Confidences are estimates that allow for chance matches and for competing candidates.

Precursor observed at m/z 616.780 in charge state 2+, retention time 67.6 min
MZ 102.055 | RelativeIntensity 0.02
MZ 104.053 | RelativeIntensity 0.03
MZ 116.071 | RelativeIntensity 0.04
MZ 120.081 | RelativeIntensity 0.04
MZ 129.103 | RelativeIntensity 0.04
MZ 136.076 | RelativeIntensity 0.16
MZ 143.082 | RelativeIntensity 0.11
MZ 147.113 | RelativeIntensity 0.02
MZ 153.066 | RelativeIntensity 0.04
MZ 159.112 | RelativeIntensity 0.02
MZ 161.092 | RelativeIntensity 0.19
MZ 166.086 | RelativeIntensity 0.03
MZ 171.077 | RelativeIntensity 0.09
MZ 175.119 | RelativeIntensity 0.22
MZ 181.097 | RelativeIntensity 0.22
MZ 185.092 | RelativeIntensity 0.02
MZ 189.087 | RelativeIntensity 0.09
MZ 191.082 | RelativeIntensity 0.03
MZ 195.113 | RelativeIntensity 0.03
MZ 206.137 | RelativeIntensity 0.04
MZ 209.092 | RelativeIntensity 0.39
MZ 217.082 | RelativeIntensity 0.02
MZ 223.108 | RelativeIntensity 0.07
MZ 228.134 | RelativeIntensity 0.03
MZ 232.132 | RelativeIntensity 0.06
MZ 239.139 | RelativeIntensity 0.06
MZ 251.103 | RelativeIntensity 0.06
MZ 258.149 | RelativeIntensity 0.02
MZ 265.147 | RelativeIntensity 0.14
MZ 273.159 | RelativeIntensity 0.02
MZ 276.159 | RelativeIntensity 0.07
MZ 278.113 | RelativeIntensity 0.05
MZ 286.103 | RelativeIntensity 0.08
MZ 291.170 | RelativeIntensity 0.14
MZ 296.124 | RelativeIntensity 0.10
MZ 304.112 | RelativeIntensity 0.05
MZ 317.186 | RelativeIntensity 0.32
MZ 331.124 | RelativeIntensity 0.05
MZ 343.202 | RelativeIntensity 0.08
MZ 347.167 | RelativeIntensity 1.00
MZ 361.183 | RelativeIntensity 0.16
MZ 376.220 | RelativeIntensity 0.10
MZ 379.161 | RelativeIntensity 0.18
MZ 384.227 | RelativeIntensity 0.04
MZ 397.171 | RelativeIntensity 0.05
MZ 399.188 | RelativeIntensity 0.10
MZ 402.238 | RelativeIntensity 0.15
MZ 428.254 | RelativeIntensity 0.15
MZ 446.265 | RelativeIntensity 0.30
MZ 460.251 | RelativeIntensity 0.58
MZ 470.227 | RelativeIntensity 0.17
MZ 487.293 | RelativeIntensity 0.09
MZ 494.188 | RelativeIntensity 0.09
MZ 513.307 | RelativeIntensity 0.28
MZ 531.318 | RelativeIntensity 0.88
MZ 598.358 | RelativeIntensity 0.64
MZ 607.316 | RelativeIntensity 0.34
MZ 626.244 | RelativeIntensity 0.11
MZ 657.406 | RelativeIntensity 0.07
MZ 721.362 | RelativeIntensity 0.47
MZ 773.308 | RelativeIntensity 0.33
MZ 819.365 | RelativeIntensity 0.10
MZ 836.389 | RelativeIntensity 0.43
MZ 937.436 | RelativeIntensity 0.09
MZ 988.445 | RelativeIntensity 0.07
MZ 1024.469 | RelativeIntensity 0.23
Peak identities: y1 175.119; y3 347.167; y4 460.251; y5 607.316; y6 721.362; y6++ 361.183; y7 836.389; y8 937.436; y9 1024.469; b2 209.092; b3 296.124; b4 397.171; b6 626.244; b7 773.308; y7-NH3 819.365; b2-H2O 191.082; b3-H2O 278.113; b4-H2O 379.161; b5-H2O 494.188; a2 181.097; int(ST-CO) 161.092; int(ST-H2O) 171.077; int(PS) 185.092; int(ST) 189.087; int(TD) 217.082; int(STD-H2O) 286.103; int(STD) 304.112; int(TDN) 331.124; immonium F 120.081
Best match: [Gln->pyro-Glu]-QPSTDNFLGDR
Conf.: confident
Lower-ranked matches: none
Mods: cyclisation to pyroglutamate on the N-terminus | Intensity explained: 55% | Measured neutral mass: 1231.545 Da | Order taken from the database: Q1-P2, G9-D10

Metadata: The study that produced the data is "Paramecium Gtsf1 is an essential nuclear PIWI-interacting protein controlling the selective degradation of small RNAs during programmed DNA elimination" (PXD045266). Sample from Paramecium triaurelia. Sample details: strain: 51; material: whole cells; time: about 1.5 h before onset of autogamy; extract: anti-FLAG immunoprecipitation. The digestion used trypsin. Data acquired on LTQ Orbitrap Elite.